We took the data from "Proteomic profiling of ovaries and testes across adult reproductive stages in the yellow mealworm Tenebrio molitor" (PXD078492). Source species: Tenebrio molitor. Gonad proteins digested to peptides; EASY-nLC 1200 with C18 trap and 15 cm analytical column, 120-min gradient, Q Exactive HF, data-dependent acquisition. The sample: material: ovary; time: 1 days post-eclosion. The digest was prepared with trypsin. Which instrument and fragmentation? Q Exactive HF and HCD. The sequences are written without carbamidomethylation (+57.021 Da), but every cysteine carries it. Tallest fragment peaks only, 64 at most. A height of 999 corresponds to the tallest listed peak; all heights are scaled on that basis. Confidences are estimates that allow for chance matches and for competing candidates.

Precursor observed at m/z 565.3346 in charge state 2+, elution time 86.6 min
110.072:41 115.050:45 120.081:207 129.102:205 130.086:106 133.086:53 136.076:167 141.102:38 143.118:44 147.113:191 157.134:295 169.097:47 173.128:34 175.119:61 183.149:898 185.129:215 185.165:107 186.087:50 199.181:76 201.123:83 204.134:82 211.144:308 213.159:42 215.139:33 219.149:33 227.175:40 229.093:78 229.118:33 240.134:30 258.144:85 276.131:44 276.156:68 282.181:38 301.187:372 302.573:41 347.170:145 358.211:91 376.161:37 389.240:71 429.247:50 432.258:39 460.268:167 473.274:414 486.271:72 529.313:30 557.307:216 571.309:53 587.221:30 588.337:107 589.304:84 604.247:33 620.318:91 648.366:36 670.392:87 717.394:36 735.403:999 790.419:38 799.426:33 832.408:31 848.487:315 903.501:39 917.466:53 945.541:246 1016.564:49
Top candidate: IAPIFQAIEK
Reliability: firm
Other possibilities: none in contention
Modifications: none
Formula: C54H88N12O14
Monoisotopic mass: 1128.6543 Da
Mass error: +0.3 ppm
Explained intensity: 70%
Bonds covered: 8 of 9
From protein: GPI inositol-deacylase (GEV33_009789, A0A8J6HG45)
Residues: 567-576
Organism: Tenebrio molitor
Neutral mass: 1128.655 Da
Residues whose order the peaks leave open: I1-A2
Peak assignments:
735.403: y6+
183.149: int PI-CO
473.274: y8++
848.487: y7+
211.144: int PI
157.134: a2+
945.541: y8+
557.307: int PIFQA
185.129: b2+
120.081: immonium F
129.102: y1-H2O+
147.113: y1+
347.170: int FQA
588.337: y5+
130.086: y1-NH3+
358.211: int PIF
670.392: b6+
258.144: y2-H2O+
486.271: int PIFQ
389.240: y3+
276.156: y2+
571.309: y5-NH3+
429.247: int APIF
169.097: int AP
282.181: b3+
141.102: int AP-CO
717.394: y6-H2O+